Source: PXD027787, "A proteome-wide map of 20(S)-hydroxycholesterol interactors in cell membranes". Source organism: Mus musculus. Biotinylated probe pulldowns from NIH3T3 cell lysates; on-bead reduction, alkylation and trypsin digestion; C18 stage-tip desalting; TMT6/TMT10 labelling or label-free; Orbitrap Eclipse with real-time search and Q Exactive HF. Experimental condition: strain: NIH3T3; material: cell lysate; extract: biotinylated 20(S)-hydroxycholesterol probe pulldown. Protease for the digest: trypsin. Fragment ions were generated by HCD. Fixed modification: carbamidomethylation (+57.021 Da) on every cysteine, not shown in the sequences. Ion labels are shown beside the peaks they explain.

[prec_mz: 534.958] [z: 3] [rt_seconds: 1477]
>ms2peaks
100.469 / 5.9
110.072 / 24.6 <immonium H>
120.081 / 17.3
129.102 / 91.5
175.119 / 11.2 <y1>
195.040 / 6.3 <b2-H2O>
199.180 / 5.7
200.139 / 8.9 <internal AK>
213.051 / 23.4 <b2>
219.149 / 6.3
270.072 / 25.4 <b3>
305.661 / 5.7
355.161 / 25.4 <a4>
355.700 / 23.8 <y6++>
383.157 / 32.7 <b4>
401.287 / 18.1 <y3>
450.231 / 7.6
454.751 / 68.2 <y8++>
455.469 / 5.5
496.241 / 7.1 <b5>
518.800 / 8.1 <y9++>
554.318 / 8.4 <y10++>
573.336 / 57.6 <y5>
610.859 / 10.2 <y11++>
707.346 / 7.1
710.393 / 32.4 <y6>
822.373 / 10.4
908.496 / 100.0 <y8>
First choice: DN[-17.0265]GLLAKPTHGDIIR
Est. probability: 0.75